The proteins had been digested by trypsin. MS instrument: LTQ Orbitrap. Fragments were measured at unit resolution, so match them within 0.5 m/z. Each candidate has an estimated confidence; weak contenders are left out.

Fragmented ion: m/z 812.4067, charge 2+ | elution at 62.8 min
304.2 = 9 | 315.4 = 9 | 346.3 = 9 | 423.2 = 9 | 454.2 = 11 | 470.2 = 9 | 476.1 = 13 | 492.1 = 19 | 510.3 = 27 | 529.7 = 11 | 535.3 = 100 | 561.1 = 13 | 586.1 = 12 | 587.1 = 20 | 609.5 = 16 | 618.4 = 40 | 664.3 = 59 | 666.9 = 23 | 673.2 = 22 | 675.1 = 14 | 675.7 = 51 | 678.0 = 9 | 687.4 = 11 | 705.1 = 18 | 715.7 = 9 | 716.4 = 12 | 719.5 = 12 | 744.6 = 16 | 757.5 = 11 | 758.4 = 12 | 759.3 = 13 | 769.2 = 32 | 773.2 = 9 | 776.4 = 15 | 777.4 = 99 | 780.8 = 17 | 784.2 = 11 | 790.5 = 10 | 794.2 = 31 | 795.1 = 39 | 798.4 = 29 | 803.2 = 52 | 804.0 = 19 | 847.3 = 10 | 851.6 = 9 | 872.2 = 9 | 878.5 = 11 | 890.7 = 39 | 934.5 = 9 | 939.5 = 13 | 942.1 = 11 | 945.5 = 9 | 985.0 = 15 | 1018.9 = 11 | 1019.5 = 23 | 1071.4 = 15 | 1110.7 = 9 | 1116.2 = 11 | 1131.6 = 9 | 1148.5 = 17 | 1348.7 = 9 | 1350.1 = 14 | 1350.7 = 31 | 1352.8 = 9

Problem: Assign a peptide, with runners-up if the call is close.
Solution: SWDSEEILEGYK(+6)R(+6)
Estimated probability: 0.99

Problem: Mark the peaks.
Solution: y2 at 315.4; b4 at 476.1; y8(2+) at 510.3; y4 at 535.3; b5-H2O at 587.1; y10(2+) at 618.4; y5 at 664.3; y11(2+) at 675.7; y12(2+) at 769.2; y6 at 777.4; p-H2O(2+) at 803.2; b7 at 847.3; y7 at 890.7; y8 at 1019.5; b9-H2O at 1071.4; y9-NH3 at 1131.6; y9 at 1148.5; y11 at 1350.7

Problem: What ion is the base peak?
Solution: Peak m/z 535.3 -> y4: the last 4 residues (GYKR), charge 1+.

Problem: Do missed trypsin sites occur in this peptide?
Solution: There are none.